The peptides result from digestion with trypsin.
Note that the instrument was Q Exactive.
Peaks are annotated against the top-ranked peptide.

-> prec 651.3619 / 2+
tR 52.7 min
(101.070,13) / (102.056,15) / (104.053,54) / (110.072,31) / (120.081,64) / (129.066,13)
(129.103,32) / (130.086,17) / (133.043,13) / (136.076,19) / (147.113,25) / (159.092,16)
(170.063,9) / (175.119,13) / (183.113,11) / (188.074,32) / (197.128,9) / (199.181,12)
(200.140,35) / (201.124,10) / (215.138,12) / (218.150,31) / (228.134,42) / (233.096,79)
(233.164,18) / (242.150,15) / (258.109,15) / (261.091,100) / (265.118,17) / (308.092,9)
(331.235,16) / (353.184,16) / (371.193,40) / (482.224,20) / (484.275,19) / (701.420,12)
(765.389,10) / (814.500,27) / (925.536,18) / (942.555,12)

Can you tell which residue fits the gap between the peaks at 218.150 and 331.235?
Taking the difference yields 113.085, in agreement with leucine or isoleucine (L/I), residue mass 113.084.

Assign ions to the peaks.
- y(1) +K, 147.113
- y(2) +A, 218.150
- y(3) +I, 331.235
- y(6) +QEL, 701.420
- y(7) +L, 814.500
- y(8) +Q, 942.555
- b(2) +ME, 261.091
- y(1)-H2O, 129.103
- y(1)-NH3, 130.086
- y(2)-H2O, 200.140
- y(2)-NH3, 201.124
- y(8)-NH3, 925.536
- a(2), 233.096
- internal VQ, 228.134
- internal QL, 242.150
- internal QE, 258.109
- internal LQE-H2O, 353.184
- internal LQE, 371.193
- internal LQEL, 484.275
- Q immonium, 101.070
- E immonium, 102.056
- M immonium, 104.053

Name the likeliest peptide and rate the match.
- MEVQLQELIAK	99%

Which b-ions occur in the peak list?
b2.

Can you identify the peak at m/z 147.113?
The annotation at m/z 147.113 is y(1), which stands for the last residue (K), charge 1+.